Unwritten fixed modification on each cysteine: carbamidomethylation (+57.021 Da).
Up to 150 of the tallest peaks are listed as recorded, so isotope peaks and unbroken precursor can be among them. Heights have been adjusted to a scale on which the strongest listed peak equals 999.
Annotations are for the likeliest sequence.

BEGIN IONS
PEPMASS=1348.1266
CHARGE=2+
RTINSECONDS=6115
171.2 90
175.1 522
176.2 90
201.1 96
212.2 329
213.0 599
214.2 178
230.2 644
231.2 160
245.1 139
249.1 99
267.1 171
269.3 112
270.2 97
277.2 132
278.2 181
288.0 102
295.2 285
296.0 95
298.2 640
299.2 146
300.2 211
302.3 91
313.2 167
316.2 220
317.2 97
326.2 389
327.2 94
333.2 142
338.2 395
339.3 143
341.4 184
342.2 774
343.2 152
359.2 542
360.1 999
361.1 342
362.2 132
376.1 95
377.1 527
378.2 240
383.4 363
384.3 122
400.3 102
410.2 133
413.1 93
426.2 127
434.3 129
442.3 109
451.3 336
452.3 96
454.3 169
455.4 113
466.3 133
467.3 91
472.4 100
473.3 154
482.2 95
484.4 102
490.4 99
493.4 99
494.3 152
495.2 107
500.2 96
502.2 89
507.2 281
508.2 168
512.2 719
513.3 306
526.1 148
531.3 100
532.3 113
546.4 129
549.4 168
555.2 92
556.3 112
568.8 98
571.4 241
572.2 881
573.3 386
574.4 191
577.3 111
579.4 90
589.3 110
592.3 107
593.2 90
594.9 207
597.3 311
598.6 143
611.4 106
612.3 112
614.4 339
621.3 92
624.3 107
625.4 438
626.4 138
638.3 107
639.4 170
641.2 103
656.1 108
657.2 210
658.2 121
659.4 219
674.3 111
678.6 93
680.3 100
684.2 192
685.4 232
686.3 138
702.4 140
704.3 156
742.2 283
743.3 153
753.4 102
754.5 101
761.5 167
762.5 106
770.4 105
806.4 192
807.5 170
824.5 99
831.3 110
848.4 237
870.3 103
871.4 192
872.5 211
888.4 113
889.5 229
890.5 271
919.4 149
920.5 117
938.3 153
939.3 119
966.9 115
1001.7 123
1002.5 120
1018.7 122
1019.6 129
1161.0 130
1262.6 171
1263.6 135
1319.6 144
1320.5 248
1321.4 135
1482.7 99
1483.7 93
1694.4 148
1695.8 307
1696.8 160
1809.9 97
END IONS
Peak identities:
| m/z | ion |
|---|---|
| 175.1 | y1 +R |
| 338.2 | y2 +Y |
| 451.3 | y3 +L |
| 614.4 | y4 +Y |
| 761.5 | y5 +F |
| 889.5 | y6 +Q |
| 1262.6 | y9 +PFE |
| 1319.6 | y10 +G |
| 1482.7 | y11 +Y |
| 230.2 | b2 +QT |
| 377.1 | b3 +M(ox) |
| 589.3 | b5 +PD |
| 702.4 | b6 +I |
| 888.4 | b8 +GE |
| 434.3 | y3-NH3 |
| 597.3 | y4-NH3 |
| 872.5 | y6-NH3 |
| 212.2 | b2-H2O |
| 213.0 | b2-NH3 |
| 359.2 | b3-H2O |
| 360.1 | b3-NH3 |
| 572.2 | b5-NH3 |
| 685.4 | b6-NH3 |
| 870.3 | b8-H2O |
| 674.3 | a6 |
| 871.4 | y6-H2O or b8-NH3 |
| 361.1 | b3-NH3 isotope |
| 452.3 | y3 isotope |
| 573.3 | b5-NH3 isotope |
| 762.5 | y5 isotope |
| 1263.6 | y9 isotope |
| 1483.7 | y11 isotope |
Ranked matches:
* QTM(ox)PDIGELPDYGPFEQFYLYR [secure]
Elemental formula: C125H175N27O38S; Theoretical neutral mass: 2694.2312 Da; Intensity explained: 34%; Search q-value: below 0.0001; Precursor neutral mass: 2694.239 Da

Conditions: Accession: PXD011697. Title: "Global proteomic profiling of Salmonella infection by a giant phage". Sample organism: Salmonella phage SPN3US. Sample details: material: cells; medium: M9CA medium with glucose. Enzyme used for proteolysis: trypsin. Data were collected on Orbitrap Fusion Lumos. Expect fragment mass errors of up to 0.5 m/z.